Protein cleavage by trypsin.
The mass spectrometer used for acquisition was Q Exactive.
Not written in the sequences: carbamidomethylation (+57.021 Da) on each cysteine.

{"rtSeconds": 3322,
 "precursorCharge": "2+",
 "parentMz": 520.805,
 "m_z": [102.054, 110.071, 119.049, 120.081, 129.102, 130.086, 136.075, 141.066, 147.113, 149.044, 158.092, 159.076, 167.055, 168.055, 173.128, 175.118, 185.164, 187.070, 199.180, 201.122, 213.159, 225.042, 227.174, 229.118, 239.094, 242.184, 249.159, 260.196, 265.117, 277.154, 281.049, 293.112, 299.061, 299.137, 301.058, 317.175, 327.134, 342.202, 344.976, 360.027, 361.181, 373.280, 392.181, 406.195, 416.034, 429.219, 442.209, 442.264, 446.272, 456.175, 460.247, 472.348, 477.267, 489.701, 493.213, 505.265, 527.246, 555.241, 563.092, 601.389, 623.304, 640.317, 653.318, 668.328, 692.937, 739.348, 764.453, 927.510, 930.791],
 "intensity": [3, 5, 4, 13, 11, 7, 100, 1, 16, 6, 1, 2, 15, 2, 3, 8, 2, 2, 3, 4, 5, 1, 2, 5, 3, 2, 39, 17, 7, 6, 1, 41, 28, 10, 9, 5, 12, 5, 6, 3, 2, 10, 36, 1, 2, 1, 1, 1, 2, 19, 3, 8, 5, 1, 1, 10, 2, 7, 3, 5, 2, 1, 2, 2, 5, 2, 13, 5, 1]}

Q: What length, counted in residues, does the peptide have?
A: 8 residues.

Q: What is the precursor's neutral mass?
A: That works out to 1039.595 Da: (m/z − 1.00728) × 2.

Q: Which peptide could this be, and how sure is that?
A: IYYEVILK
Confidence in the match: secure
Runners-up: none close

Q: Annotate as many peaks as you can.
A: 147.113 -> y1 | 260.196 -> y2 | 373.280 -> y3 | 472.348 -> y4 | 601.389 -> y5 | 764.453 -> y6 | 927.510 -> y7 | 277.154 -> b2 | 668.328 -> b5 | 129.102 -> y1-18 | 130.086 -> y1-17 | 242.184 -> y2-18 | 249.159 -> a2 | 185.164 -> VI-28 internal | 199.180 -> IL-28 internal | 201.122 -> EV-28 internal | 213.159 -> VI internal | 227.174 -> IL internal | 229.118 -> EV internal | 265.117 -> YE-28 internal | 293.112 -> YE internal | 299.137 -> YY-28 internal | 327.134 -> YY internal | 342.202 -> EVI internal | 392.181 -> YEV internal | 456.175 -> YYE internal | 505.265 -> YEVI internal | 555.241 -> YYEV internal | 102.054 -> imm(E) | 136.075 -> imm(Y)

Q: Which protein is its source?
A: Tetratricopeptide repeat protein (HMPREF9195_02019, A0AA87NKH3, Treponema medium), residues 57 to 64.

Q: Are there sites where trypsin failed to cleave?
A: No site was missed.